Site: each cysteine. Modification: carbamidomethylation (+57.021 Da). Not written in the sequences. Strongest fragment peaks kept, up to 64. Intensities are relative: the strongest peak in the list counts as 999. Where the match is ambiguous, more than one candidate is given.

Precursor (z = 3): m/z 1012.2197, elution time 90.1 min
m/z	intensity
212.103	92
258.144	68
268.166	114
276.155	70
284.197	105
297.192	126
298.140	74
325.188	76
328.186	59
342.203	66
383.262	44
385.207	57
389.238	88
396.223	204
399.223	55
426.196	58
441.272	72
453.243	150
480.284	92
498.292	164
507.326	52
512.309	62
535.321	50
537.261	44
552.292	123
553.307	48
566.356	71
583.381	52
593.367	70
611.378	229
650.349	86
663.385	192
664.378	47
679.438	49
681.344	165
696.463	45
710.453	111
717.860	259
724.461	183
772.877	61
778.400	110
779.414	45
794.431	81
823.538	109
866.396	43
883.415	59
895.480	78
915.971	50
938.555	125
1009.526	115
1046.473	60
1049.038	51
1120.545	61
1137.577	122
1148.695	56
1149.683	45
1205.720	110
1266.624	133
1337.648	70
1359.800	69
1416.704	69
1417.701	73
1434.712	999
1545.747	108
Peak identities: 276.155 (y_2+ +EK) | 389.238 (y_3+ +L) | 681.344 (y_5+ +EY) | 794.431 (y_6+ +I) | 895.480 (y_7+ +T) | 1009.526 (y_8+ +N) | 1137.577 (y_9+ +Q) | 1266.624 (y_10+ +E) | 1337.648 (y_11+ +A) | 1434.712 (y_12+ +P) | 717.860 (y_12++) | 1049.038 (y_19++) | 284.197 (b_3+ +LGI) | 383.262 (b_4+ +V) | 498.292 (b_5+ +D) | 611.378 (b_6+ +L) | 724.461 (b_7+ +L) | 823.538 (b_8+ +V) | 938.555 (b_9+ +D) | 1148.695 (b_11+ +PL) | 1205.720 (b_12+ +G) | 1359.800 (b_14+ +PG) | 258.144 (y_2-H2O+) | 1120.545 (y_9-NH3+) | 1416.704 (y_12-H2O+) | 1417.701 (y_12-NH3+) | 1545.747 (y_13-NH3+) | 772.877 (y_13-H2O++) | 480.284 (b_5-H2O+) | 593.367 (b_6-H2O+) | 583.381 (a_6+) | 696.463 (a_7+) | 212.103 (int. GPG) | 268.166 (int. PLG) | 298.140 (int. PAE) | 325.188 (int. LGPG) | 328.186 (int. IVD) | 342.203 (int. DLL) | 385.207 (int. GIVD) | 396.223 (int. PGLQ) | 426.196 (int. QPAE) | 441.272 (int. IVDL) | 535.321 (int. PLGPGL)
Possible identities:
1. LGIVDLLVDPLGPGLQPAEQNTIEYLEK (99%)
Molecular formula: C138H224N32O44
Mass error: +3.2 ppm
Bond coverage: 20 of 27
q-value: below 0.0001
Protein match: Trifunctional enzyme subunit alpha, mitochondrial (Mtpalpha, Q9V397)
Protein positions: 226-253
Measured neutral mass: 3033.637 Da

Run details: In terms of species, the sample is from Drosophila melanogaster. Sample conditions: material: flight muscle. Protease used: trypsin. Fragmentation was carried out by HCD, with Q Exactive HF as the instrument.